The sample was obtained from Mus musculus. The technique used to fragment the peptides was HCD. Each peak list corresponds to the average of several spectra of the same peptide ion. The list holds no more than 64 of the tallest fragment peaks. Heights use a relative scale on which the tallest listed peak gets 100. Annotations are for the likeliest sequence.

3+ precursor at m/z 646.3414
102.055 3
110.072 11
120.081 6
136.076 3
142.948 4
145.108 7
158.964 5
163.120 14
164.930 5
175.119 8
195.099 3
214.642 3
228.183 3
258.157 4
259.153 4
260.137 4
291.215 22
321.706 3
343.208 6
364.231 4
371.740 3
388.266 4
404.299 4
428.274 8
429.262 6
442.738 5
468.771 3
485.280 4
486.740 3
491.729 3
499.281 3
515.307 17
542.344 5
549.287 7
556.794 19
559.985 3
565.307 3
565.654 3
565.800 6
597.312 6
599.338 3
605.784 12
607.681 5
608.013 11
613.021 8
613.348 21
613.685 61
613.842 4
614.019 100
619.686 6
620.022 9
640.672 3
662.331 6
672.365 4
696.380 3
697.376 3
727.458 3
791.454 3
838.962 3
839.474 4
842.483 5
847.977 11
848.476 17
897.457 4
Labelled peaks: 291.215 [y1+], 428.274 [y2+], 214.642 [y2++], 515.307 [y3+], 258.157 [y3++], 727.458 [y5+], 364.231 [y5++], 842.483 [y6+], 491.729 [b7++], 605.784 [b9++], 662.331 [b10++], 442.738 [b7-H3PO4++], 499.281 [b8-H3PO4++], 556.794 [b9-H3PO4++], 613.685 [prec-H3PO4+++], 640.672 [prec-NH3+++], 485.280 [int(RLSQ)], 102.055 [immonium E], 110.072 [immonium H], 145.108 [cleaved tag], 614.019 [prec-H3PO4+++ 13C]
Candidates, best first:
1. (+144.10)-S(+79.97)GRLSQELDLVSHK(+144.10) (50%)
2. (+144.10)-SGRLS(+79.97)QELDLVSHK(+144.10) (50%)
Protein match: Nucleobindin-2 (Nucb2, P81117) | Residues: 85-98 | Protein's organism: Mus musculus